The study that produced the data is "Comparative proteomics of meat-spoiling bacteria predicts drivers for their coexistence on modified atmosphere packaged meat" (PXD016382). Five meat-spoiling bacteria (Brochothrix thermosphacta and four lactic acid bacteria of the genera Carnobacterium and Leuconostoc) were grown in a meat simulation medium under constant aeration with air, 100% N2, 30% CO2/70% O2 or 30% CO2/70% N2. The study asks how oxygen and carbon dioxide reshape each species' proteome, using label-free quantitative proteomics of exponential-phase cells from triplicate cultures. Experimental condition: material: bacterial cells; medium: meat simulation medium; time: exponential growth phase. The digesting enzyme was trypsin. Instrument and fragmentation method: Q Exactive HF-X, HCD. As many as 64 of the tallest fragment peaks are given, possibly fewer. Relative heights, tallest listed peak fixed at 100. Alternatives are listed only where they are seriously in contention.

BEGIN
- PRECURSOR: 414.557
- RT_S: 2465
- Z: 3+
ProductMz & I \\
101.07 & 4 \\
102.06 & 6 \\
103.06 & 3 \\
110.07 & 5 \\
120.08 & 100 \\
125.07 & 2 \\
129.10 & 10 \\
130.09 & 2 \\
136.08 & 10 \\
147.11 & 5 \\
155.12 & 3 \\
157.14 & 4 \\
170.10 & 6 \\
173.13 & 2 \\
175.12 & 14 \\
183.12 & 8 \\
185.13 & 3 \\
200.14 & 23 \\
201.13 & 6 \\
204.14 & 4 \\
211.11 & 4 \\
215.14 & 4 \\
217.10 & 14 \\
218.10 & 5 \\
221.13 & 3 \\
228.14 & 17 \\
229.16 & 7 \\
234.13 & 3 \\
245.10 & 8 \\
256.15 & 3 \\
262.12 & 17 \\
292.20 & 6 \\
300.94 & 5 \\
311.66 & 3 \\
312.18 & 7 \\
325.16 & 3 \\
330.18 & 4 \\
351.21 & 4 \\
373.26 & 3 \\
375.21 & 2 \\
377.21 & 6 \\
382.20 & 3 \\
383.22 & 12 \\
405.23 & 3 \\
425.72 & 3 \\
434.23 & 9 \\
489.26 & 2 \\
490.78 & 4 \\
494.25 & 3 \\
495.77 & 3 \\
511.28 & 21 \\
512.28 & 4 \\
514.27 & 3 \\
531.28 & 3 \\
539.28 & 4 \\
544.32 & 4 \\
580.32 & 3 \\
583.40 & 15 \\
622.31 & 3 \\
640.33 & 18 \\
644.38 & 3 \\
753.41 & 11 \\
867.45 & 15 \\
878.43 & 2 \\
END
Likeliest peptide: FNINLEQAHR
Conf.: confident
Other contenders: none in contention
Elemental formula: C54H84N18O16
Share of listed intensity explained: 65%
Observed mass: 1240.649 Da
Residues whose order the peaks leave open: F1-N2
Peak labels:
mz,ion
101.07,imm. Q
102.06,imm. E
110.07,imm. H
120.08,imm. F
175.12,y1
200.14,int NI-CO
228.14,int NI
234.13,a2
245.10,b2-NH3
256.15,y4++
262.12,b2
311.66,y5-H2O++
312.18,y2
375.21,b3
377.21,y6++
383.22,y3
425.72,y7-NH3++
434.23,y7++
489.26,b4
490.78,y8++
494.25,y4-NH3
511.28,y4
539.28,y9-NH3++
622.31,y5-H2O
640.33,y5
753.41,y6
867.45,y7